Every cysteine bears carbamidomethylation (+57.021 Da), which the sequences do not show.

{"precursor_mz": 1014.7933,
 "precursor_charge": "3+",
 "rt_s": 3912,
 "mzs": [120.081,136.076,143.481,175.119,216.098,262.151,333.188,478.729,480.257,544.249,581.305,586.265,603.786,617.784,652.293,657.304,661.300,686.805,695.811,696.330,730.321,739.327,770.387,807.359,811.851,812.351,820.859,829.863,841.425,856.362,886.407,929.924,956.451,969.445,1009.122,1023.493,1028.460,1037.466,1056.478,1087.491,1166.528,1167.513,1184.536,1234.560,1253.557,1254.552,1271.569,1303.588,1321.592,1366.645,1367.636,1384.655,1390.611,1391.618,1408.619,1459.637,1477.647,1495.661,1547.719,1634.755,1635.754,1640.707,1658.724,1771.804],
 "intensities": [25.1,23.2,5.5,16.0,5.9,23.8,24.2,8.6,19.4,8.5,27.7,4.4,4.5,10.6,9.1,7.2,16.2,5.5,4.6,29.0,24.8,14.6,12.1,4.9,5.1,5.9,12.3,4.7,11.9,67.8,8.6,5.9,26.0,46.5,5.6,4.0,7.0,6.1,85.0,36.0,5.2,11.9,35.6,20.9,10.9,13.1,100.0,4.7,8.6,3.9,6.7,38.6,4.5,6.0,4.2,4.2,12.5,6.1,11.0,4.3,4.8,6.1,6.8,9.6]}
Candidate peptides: {"M(ox)STLHALADMFSSSYLSQSLCDTFASR": 0.99}
Elemental formula: C129H200N34O45S3 | Mass error: +0.4 ppm | Intensity explained: 94% | Cleavages seen: 22 of 26 | Source protein: Condensin complex subunit 1 (dpy-28, Q9U2M1) | Measured neutral mass: 3041.358 Da
Matched peaks:
ion	m/z
y1	175.119
y2	262.151
y3	333.188
y4	480.257
y5	581.305
y6	696.330
y7	856.362
y8	969.445
y9	1056.478
y10	1184.536
y11	1271.569
y12	1384.655
y13	1547.719
y14	1634.755
b5	586.265
b6	657.304
b7	770.387
b8	841.425
b9	956.451
b9++	478.729
b10	1087.491
b10++	544.249
b11	1234.560
b11++	617.784
b12	1321.592
b12++	661.300
b13	1408.619
b14	1495.661
b15	1658.724
b15++	829.863
b16	1771.804
b16++	886.407
b17++	929.924
b19++	1037.466
y10-H2O	1166.528
y10-NH3	1167.513
y11-H2O	1253.557
y11-NH3	1254.552
y12-H2O	1366.645
y12-NH3	1367.636
b10-CH4SO	1023.493
b12-H2O	1303.588
b12-H2O++	652.293
b13-H2O	1390.611
b13-H2O++	695.811
b14-H2O	1477.647
b14-H2O++	739.327
b15-H2O	1640.707
b15-H2O++	820.859
b19-H2O++	1028.460
parent-NH3+++	1009.122
internal SQ	216.098
imm. F	120.081
imm. Y	136.076
b13-H2O isotope	1391.618
y14 isotope	1635.754

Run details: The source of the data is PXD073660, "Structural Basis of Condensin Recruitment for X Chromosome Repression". organism=Caenorhabditis elegans. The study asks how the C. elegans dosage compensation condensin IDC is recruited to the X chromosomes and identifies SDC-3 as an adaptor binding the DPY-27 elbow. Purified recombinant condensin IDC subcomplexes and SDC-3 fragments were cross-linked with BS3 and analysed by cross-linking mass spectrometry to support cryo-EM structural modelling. Sample details: treatment: BS3 cross-linking; dose: 0.5 mM BS3; extract: in-gel trypsin digest of cross-linked bands. The proteins were cleaved with trypsin. The instrument in this experiment was Orbitrap Ascend.